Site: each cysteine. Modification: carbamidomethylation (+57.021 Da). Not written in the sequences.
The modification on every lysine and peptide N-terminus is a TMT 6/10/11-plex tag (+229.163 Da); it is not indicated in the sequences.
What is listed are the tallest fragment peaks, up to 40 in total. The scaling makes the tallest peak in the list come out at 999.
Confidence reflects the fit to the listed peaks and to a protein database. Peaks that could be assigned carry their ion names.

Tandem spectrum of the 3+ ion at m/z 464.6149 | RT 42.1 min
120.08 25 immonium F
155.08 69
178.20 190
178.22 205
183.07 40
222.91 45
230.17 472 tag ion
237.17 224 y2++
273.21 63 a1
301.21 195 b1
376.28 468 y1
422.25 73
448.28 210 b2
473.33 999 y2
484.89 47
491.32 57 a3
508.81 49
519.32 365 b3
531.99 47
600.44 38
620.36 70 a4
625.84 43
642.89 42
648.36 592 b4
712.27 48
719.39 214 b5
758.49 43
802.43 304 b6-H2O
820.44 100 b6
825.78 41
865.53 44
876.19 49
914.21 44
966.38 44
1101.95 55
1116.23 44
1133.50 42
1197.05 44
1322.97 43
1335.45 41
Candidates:
- AFAEATVPK: 0.99
Modifications: only the fixed ones; Chemical formula: C59[13C]8H108N12[15N]2O17; Monoisotopic mass: 1390.8226 Da; From protein: Propionyl-CoA carboxylase beta chain, mitochondrial (Pccb, Q99MN9); Location: 420-428; Taxon: Mus musculus; Precursor neutral mass: 1390.823 Da; Order not shown by the fragments: none

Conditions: The biological material was derived from Mus musculus. Recorded for this sample: run type: fraction series; material: tibialis anterior muscle. The protease used was trypsin. Instrument: LTQ Orbitrap Elite, HCD.